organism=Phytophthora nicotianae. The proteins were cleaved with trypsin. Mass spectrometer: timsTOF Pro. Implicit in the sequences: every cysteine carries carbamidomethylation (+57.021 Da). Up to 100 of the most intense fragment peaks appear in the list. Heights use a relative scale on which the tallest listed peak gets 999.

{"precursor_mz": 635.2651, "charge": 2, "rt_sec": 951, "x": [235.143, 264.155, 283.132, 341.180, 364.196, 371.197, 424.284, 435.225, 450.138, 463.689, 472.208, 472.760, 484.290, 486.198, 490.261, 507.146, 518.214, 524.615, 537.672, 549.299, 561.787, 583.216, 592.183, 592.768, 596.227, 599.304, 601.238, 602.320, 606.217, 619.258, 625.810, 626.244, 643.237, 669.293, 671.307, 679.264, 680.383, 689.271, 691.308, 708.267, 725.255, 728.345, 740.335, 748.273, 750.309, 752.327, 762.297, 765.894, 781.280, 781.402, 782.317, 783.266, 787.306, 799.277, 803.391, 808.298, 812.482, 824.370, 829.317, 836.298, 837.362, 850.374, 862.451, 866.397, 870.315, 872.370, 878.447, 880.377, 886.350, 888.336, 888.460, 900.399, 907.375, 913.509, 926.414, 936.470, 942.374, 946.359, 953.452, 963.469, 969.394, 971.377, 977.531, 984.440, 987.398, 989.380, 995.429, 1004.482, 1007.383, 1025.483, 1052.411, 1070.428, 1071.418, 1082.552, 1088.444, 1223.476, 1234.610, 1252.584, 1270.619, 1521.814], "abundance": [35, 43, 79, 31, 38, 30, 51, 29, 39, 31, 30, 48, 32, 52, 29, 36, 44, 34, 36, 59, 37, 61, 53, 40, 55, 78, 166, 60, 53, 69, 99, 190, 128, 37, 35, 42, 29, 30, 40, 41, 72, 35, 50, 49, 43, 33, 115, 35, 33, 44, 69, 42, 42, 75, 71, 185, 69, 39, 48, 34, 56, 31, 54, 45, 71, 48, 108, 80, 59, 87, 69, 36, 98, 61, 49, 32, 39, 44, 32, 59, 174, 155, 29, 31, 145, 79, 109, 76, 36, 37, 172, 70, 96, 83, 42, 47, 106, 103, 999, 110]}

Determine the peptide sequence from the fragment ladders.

The precursor at m/z 635.2651, charge 2+, has a neutral mass of 1268.516 Da.

y series, C-terminal end first, starting from the mass of water plus a proton (19.018):
y2 283.132: +264.114 = maybe T + Y; order not shown
y(n) 601.238: +318.106 = a stretch of undetermined residues
y(n) 748.273: +147.035 = M(+15.99)
y(n) 1007.383: +259.110 = maybe C(+57.02) + V, or M + Q; order not shown
Delta (MH+ - last y): 262.14 = maybe V + Y; order not shown

From the N-terminus, the b series, with one proton (1.007) as its origin:
b(n) 364.196: +363.189 = a stretch of undetermined residues
b(n) 435.225: +71.029 = A
b(n) 669.293: +234.068 = maybe M(+15.99) + S; order not shown
b(n) 829.317: +160.024 = C(+57.02)
b(n) 886.350: +57.033 = G
b(n) 987.398: +101.048 = T
b(n) 1088.444: +101.046 = T
Step from the last b ion to MH+ less water: 163.07 = Y

From b 364.196, y 1007.383 and the neutral mass: 101.05 = T
From b 435.225, y 748.273 and the neutral mass: 87.03 = S

Putting the steps together: <gap 262.14>TASM(ox)CGTTY. This is not a full sequence.

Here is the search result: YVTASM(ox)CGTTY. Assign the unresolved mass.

The gap of 262.14 is YV, calculated 262.132.
Peptide mass: 1268.505 Da (calculated).

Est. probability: 0.99
Peaks accounted for:
| m/z | ion |
|---|---|
| 235.143 | a(2) |
| 283.132 | y(2) |
| 364.196 | b(3) |
| 435.225 | b(4) |
| 583.216 | y(5)-H2O |
| 601.238 | y(5) |
| 626.244 | p-H2O++ |
| 669.293 | b(6) |
| 748.273 | y(6) |
| 829.317 | b(7) |
| 886.350 | b(8) |
| 888.336 | y(8)-H2O |
| 969.394 | b(9)-H2O |
| 987.398 | b(9) |
| 989.380 | y(9)-H2O |
| 1007.383 | y(9) |
| 1070.428 | b(10)-H2O |
| 1088.444 | b(10) |